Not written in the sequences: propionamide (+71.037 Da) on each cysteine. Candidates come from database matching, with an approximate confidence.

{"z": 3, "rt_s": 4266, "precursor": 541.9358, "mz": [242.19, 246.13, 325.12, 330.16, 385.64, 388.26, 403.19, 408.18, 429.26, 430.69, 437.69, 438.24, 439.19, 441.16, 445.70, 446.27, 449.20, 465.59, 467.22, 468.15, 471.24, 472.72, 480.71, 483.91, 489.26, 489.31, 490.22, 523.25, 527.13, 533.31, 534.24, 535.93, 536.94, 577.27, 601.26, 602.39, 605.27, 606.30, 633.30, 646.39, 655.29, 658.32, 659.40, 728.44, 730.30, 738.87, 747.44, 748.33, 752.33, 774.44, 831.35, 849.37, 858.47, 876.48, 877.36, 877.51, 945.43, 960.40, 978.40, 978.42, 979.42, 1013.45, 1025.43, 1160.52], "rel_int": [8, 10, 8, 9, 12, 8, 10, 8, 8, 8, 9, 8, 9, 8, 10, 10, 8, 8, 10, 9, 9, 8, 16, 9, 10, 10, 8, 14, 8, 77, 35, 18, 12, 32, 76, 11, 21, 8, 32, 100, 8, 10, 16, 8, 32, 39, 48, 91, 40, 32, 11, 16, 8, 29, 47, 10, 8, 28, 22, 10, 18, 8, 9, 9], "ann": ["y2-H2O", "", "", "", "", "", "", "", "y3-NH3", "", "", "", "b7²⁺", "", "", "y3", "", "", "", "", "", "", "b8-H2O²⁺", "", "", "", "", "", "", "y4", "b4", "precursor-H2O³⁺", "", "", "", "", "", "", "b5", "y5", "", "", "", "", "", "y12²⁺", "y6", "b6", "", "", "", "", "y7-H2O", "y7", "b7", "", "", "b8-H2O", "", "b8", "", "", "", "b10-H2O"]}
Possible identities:
1. FN[+0.9840]RDVDETISWIK	probable
PTMs: deamidation on N2; Formula: C73H110N18O24; Calculated mass: 1622.7940 Da; Share of listed intensity explained: 50%; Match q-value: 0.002; Species: Homo sapiens; Measured neutral mass: 1622.786 Da

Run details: The sample is from Homo sapiens. Cortex homogenised, sarkosyl-insoluble fraction isolated by ultracentrifugation, FASP trypsin digestion with acrylamide alkylation, C18 desalting; nanoElute C18 90 min gradient on timsTOF Pro in DDA-PASEF mode. Sample conditions: material: cerebral cortex; clinical group: Alzheimer disease; extract: sarkosyl-insoluble fraction. Proteins were cut into peptides with trypsin. MS used: timsTOF Pro.